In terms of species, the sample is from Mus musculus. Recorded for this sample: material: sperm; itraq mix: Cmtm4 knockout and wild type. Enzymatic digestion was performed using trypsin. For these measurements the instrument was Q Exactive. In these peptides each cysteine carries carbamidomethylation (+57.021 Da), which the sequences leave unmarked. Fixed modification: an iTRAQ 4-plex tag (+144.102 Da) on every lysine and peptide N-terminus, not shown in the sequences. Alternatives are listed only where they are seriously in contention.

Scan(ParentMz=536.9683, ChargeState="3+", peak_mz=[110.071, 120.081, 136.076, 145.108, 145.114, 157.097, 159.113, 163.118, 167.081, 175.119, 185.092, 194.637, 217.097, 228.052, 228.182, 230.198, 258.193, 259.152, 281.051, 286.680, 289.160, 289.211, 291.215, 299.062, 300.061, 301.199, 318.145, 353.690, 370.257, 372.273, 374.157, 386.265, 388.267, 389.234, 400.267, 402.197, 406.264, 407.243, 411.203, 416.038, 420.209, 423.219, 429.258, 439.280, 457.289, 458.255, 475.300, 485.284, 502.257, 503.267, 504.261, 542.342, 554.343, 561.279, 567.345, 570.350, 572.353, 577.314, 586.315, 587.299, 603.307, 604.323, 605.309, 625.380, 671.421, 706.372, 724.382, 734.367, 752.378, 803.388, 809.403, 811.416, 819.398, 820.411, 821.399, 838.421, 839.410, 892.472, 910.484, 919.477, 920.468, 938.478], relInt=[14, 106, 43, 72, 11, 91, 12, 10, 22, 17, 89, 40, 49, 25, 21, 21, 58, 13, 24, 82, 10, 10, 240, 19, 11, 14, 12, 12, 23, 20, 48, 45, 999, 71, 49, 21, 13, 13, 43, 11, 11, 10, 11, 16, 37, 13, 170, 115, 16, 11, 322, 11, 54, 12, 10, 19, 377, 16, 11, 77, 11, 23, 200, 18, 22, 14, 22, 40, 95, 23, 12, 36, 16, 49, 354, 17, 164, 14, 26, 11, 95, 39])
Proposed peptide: IMN[Deamidated]TFSVVPSPK (confidence 99%)
Mods: deamidation on N3; Theoretical neutral mass: 1607.8837 Da; Precursor mass error: -0.4 ppm
Fragment assignments: 291.22 [y1] | 388.27 [y2] | 194.64 [y2++] | 475.30 [y3] | 572.35 [y4] | 286.68 [y4++] | 671.42 [y5] | 258.19 [b1] | 389.23 [b2] | 504.26 [b3] | 605.31 [b4] | 752.38 [b5] | 839.41 [b6] | 938.48 [b7] | 370.26 [y2-H2O] | 457.29 [y3-H2O] | 554.34 [y4-H2O] | 587.30 [b4-H2O] | 734.37 [b5-H2O] | 821.40 [b6-H2O] | 920.47 [b7-H2O] | 230.20 [a1] | 577.31 [a4] | 724.38 [a5] | 811.42 [a6] | 910.48 [a7] | 157.10 [internal PS-CO] | 167.08 [internal PS-H2O] | 185.09 [internal PS] | 120.08 [imm(F)] | 145.11 [intact tag]